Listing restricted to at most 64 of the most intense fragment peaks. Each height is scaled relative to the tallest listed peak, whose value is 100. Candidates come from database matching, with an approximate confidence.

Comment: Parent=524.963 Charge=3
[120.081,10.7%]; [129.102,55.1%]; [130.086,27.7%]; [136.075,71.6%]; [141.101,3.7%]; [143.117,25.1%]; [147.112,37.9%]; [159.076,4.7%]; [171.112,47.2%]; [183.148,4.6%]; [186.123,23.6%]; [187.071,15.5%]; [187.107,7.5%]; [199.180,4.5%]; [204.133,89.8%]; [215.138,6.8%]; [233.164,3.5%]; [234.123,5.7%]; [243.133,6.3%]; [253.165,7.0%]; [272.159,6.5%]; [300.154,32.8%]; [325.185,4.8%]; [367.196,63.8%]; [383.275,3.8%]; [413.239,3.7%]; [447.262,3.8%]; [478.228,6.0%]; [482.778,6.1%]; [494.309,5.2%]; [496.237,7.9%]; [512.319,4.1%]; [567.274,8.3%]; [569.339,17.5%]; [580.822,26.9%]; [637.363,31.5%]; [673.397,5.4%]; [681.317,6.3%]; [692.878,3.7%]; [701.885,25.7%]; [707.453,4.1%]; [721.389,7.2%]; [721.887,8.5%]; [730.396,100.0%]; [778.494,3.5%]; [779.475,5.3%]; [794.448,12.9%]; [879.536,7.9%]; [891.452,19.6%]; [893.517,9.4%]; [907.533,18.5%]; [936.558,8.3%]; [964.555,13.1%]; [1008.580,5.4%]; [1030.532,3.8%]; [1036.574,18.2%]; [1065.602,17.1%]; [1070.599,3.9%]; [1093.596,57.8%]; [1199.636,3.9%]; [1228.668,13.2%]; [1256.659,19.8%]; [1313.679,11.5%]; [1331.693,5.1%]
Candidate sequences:
1) LGELLRPLNAEYGK (confidence 99%)
Modified residues: none
Formula: C71H117N19O21
Intensity explained: 72%
Backbone bonds with an ion: 12 of 13
From protein: Photosystem II reaction center protein H (psbH, A0T0A9)
Position in protein: 7-20
Taxon: Phaeodactylum tricornutum
Observed mass: 1571.867 Da
Marked peaks:
[120.081,10.7%] = ?; [129.102,55.1%] = y1-H2O; [130.086,27.7%] = y1-NH3; [136.075,71.6%] = immonium Y; [141.101,3.7%] = ?; [143.117,25.1%] = a2; [147.112,37.9%] = y1; [159.076,4.7%] = GE-CO internal; [171.112,47.2%] = b2; [183.148,4.6%] = ?; [186.123,23.6%] = y2-H2O; [187.071,15.5%] = GE internal; [187.107,7.5%] = y2-NH3; [199.180,4.5%] = ?; [204.133,89.8%] = y2; [215.138,6.8%] = EL-CO internal; [233.164,3.5%] = ?; [234.123,5.7%] = ?; [243.133,6.3%] = EL internal; [253.165,7.0%] = ?; [272.159,6.5%] = a3; [300.154,32.8%] = b3; [325.185,4.8%] = PLN internal; [367.196,63.8%] = y3; [383.275,3.8%] = LLR internal; [413.239,3.7%] = b4; [447.262,3.8%] = ?; [478.228,6.0%] = y4-H2O; [482.778,6.1%] = ?; [494.309,5.2%] = ?; [496.237,7.9%] = y4; [512.319,4.1%] = ELLR internal; [567.274,8.3%] = y5; [569.339,17.5%] = ?; [580.822,26.9%] = y10++; [637.363,31.5%] = y11++; [673.397,5.4%] = ?; [681.317,6.3%] = y6; [692.878,3.7%] = y12-H2O++; [701.885,25.7%] = y12++; [707.453,4.1%] = ?; [721.389,7.2%] = y13-H2O++; [721.887,8.5%] = y13-NH3++; [730.396,100.0%] = y13++; [778.494,3.5%] = ?; [779.475,5.3%] = b7; [794.448,12.9%] = ?; [879.536,7.9%] = ?; [891.452,19.6%] = y8; [893.517,9.4%] = ?; [907.533,18.5%] = ?; [936.558,8.3%] = ?; [964.555,13.1%] = ?; [1008.580,5.4%] = ?; [1030.532,3.8%] = y9-NH3; [1036.574,18.2%] = ?; [1065.602,17.1%] = ?; [1070.599,3.9%] = ?; [1093.596,57.8%] = ?; [1199.636,3.9%] = ?; [1228.668,13.2%] = ?; [1256.659,19.8%] = ?; [1313.679,11.5%] = ?; [1331.693,5.1%] = ?

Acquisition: Organism(s): Phaeodactylum tricornutum. Experimental condition: material: cells. Enzyme: trypsin. Acquisition was done on Q Exactive Plus.